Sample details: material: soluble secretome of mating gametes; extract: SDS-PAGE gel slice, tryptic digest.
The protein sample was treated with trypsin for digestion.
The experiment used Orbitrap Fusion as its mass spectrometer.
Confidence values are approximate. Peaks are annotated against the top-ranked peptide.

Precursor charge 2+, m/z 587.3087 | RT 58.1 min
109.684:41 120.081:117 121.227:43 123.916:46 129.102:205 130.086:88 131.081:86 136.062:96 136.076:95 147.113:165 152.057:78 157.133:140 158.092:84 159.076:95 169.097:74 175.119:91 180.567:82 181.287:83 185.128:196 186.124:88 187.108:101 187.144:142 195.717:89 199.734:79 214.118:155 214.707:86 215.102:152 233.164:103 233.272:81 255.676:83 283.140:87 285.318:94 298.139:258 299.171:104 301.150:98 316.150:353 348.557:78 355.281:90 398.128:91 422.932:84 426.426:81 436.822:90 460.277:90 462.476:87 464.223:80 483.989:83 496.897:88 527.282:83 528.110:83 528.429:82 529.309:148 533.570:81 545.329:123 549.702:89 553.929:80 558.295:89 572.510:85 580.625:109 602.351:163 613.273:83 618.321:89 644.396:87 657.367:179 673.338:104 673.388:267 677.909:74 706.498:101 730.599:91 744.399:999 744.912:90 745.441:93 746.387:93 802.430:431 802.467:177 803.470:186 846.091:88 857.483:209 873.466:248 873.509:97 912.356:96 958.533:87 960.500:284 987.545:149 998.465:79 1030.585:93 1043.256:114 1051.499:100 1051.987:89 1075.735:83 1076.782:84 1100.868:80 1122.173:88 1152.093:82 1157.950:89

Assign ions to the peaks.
[(129.102, "y1-H2O"), (130.086, "y1-NH3"), (147.113, "y1"), (186.124, "a3"), (214.118, "b3"), (283.140, "b4-H2O"), (301.150, "b4"), (460.277, "y4"), (602.351, "y6"), (673.388, "y7"), (802.430, "y8"), (873.466, "y9"), (960.500, "y10")]

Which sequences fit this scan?
GGVSAEAAAALEK
Confidence: 99%

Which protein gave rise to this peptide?
Leucine zipper transcription factor-like protein 1 (182390m, D5LAZ0), residues 232 to 244; it is shared, with other genes numbering 1.

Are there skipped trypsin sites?
No missed sites.

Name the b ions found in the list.
b3 and b4.

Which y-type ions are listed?
y1, y4, y6, y7, y8, y9 and y10.